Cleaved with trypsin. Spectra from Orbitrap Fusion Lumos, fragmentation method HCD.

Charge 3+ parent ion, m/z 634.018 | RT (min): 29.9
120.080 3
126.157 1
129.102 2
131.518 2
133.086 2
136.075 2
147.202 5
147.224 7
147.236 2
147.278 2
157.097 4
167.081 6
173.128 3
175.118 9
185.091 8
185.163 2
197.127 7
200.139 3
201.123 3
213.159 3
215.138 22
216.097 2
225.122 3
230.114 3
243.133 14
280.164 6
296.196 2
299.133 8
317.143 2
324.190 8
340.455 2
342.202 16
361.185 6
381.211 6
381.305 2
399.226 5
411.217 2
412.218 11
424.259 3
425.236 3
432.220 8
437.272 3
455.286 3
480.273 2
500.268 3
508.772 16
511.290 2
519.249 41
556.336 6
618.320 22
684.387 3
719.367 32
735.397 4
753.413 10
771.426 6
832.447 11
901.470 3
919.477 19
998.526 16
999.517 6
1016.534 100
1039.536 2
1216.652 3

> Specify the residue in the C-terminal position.
R = arginine.

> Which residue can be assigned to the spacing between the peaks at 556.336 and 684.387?
Observed difference: 128.051. Matching residue: glutamine (Q). Residue mass: 128.059.

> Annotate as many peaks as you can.
y1 (175.118); y3 (361.185); y4 (432.220); y5 (519.249); y6 (618.320); y7 (719.367); y8 (832.447); y9 (919.477); y10 (1016.534); y10 2+ (508.772); y12 (1216.652); b2 (243.133); b3 (342.202); b4 (455.286); b5 (556.336); b6 (684.387); b7 (771.426); y9-H2O (901.470); y10-H2O (998.526); y10-NH3 (999.517); b2-H2O (225.122); b3-H2O (324.190); b4-H2O (437.272); b7-H2O (753.413); a2 (215.138); internal PS-CO (157.097); internal PS-H2O (167.081); internal SI-CO (173.128); internal PS (185.091); internal IV-CO (185.163); internal SI (201.123); internal IV (213.159); internal QS (216.097); internal TQ (230.114); internal TQS-H2O (299.133); internal TQS (317.143); internal PSLT (399.226)

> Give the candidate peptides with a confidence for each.
EIVLTQSIPSLTVSAGER
Confidence: very high